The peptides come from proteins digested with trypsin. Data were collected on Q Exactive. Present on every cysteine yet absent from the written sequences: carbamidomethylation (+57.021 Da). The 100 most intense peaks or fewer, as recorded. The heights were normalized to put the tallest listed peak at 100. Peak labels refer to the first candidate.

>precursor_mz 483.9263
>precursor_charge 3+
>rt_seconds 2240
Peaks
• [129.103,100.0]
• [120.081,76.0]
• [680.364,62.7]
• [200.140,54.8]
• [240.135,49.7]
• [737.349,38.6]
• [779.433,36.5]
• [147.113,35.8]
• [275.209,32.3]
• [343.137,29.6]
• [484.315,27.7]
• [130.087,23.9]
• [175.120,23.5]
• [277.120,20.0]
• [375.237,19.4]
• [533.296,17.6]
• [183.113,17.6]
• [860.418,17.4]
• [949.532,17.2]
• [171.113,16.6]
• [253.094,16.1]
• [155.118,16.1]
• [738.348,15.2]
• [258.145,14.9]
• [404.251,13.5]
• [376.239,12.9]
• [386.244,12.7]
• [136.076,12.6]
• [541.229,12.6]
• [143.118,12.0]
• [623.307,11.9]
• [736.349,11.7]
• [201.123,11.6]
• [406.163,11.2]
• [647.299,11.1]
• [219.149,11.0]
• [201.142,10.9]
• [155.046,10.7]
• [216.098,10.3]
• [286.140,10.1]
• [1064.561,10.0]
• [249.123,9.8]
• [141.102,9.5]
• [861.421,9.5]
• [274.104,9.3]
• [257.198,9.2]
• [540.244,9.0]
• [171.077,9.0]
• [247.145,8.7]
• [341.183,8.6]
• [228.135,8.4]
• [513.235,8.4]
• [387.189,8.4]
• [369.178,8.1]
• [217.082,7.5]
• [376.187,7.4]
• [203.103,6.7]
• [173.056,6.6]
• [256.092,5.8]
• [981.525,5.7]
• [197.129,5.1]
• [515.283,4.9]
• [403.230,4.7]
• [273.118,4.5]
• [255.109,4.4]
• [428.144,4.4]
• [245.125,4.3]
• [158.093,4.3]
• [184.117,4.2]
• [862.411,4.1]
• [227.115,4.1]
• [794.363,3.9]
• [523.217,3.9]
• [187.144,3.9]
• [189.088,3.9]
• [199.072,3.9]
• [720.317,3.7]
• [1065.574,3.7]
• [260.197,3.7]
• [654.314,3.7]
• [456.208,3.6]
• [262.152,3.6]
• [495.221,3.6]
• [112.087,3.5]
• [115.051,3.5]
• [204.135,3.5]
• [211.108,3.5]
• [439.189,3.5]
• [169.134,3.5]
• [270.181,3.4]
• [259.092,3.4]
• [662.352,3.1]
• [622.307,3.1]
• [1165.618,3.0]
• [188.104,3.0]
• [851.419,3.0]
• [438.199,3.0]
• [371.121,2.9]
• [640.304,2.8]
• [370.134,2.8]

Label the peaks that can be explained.
| m/z | ion |
|---|---|
| 120.081 | imm(F) |
| 129.103 | y1-H2O |
| 130.087 | y1-NH3 |
| 143.118 | a2 |
| 147.113 | y1 |
| 171.113 | b2 |
| 255.109 | int(GNT-H2O) |
| 256.092 | int(TDG-H2O) |
| 257.198 | y2-H2O |
| 258.145 | y4-H2O 2+ |
| 270.181 | int(GLV) |
| 273.118 | int(GNT) |
| 274.104 | int(TDG) |
| 275.209 | y2 |
| 286.140 | int(DGL) |
| 369.178 | b4-NH3 |
| 376.187 | int(VFE) |
| 386.244 | y3-H2O |
| 387.189 | int(EEK) |
| 404.251 | y3 |
| 406.163 | int(FEE) |
| 515.283 | y4-H2O |
| 533.296 | y4 |
| 540.244 | b6-H2O |
| 541.229 | b6-NH3 |
| 654.314 | b7-NH3 |
| 662.352 | y5-H2O |
| 680.364 | y5 |
| 779.433 | y6 |
| 949.532 | y8 |
| 1064.561 | y9 |
| 1065.574 | y9 isotope |
| 1165.618 | y10 |

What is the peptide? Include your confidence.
{"IGNTDGLVFEEKK": 0.99}

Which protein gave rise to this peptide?
Cupin domain-containing protein (TPHV1_30074, A0A0B7GU35, Treponema phagedenis), residues 7 to 19 (not unique: other genes encoding it, 1).

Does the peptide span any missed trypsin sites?
Number missed: 1, directly after K12.